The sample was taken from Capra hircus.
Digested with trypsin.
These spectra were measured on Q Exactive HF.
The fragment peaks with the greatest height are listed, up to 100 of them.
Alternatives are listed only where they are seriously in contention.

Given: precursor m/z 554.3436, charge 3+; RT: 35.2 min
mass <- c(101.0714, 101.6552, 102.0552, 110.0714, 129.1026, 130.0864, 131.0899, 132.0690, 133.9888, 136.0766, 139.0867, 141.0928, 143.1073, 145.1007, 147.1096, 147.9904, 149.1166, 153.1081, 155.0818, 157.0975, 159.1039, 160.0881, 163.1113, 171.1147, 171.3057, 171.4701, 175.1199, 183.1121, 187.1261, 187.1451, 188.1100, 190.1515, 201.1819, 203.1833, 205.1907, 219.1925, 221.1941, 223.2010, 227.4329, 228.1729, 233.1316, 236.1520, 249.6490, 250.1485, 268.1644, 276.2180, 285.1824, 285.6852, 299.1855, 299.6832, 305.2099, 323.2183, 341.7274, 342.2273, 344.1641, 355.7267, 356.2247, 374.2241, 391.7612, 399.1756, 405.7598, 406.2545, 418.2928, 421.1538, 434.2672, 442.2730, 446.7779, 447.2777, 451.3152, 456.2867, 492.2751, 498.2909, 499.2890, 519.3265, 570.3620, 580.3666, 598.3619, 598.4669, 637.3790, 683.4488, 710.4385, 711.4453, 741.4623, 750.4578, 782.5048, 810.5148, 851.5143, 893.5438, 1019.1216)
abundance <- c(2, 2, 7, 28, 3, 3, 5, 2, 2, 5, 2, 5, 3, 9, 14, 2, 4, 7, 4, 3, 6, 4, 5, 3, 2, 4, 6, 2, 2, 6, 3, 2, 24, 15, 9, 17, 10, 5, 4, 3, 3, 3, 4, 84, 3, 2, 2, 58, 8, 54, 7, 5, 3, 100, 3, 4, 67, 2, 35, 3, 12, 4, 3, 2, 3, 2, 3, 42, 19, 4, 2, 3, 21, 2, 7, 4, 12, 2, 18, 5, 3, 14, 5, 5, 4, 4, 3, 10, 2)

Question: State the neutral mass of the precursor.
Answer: In daltons, 1660.009, from (m/z − 1.00728) × 3.

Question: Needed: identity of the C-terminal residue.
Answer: Lysine, symbol K.

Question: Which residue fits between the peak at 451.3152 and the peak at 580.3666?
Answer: The residue mass of glutamate (E) is 129.0426, which matches the gap of 129.0514.

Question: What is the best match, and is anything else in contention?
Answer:
1. (+304.21)-H(+57.02)VLVTLGEK(+304.21): high

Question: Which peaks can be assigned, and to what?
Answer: 250.15 is b1(2+), 356.22 is b3(2+), 299.68 is b2(2+), 447.28 is b5-18(2+), 110.07 is imm. H, 499.29 is b1, 451.32 is y1, 637.38 is y3, 711.45 is b3, 405.76 is b4(2+), 598.36 is b2, 893.54 is b5-18, 570.36 is a2, 305.21 is intact tag, 102.06 is imm. E, 683.45 is a3, 750.46 is y4, 580.37 is y2, 456.29 is b5(2+), 810.51 is b4, 851.51 is y5

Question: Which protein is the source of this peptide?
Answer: Myosin light chain 6B (MYL6B, A0A8C2SGM8), residues 171 to 179.